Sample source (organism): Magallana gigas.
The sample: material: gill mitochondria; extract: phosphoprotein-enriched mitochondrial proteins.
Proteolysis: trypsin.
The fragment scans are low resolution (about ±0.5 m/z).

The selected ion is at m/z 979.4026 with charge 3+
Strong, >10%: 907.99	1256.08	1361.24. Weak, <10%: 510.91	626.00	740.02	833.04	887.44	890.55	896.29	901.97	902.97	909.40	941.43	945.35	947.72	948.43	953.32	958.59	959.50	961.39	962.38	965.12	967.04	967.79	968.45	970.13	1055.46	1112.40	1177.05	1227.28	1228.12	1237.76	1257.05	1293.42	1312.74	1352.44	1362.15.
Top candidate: NTPIGTENSENDGEGGDNDDEETGRGEK, 0.90
Molecular formula: C112H174N36O57; Calculated monoisotopic mass: 2935.1824 Da; Matched intensity: 69%; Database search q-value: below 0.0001; Taxon: Magallana gigas
Annotated peaks:
ion	m/z
y26+++	907.99
y26++	1361.24
y24++	1256.08
y16++	833.04
y25++	1312.74
y22++	1177.05
y17++	890.55
y9++	510.91